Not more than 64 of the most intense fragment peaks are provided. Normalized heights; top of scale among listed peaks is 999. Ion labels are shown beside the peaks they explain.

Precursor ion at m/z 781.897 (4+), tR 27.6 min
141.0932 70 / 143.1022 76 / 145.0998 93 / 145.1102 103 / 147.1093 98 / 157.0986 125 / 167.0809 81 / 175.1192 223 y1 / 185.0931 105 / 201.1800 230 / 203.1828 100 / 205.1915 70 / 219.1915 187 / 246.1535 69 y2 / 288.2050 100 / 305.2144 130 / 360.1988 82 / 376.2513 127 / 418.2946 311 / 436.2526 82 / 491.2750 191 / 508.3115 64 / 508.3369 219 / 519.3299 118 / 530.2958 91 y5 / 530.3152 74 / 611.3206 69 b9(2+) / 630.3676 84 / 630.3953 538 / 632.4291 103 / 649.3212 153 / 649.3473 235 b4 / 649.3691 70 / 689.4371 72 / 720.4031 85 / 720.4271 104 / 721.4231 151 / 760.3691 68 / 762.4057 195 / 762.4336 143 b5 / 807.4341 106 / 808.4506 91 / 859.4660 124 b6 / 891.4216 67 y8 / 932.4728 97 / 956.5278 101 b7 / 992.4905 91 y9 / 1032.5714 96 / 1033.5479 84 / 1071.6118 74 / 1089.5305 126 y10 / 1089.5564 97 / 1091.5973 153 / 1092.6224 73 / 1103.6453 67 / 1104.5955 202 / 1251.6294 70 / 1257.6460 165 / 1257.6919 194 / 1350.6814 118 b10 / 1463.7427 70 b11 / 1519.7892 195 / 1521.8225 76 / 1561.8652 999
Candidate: [iTRAQ8plex]-SAADLPPHQEIGMPSLSPTMTEGNIAR (good)
Modifications: an iTRAQ 8-plex tag on the N-terminus | Explained intensity: 17% | Bond coverage: 13 of 26 | Neutral mass: 3123.559 Da | Cleavage: one end was not made by the enzyme | Order not fixed by the main ion series: S1-D4, H8-Q9, G12-S17, M20-E22, G23-I25

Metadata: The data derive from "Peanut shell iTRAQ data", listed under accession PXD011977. This sample is of Arachis hypogaea origin. Experimental condition: run type: fraction series; material: shell; extract: high-pH reversed-phase peptide fraction; itraq channels: mixed treatment conditions. Enzymatic digestion was performed using trypsin. Data acquired on TripleTOF 5600.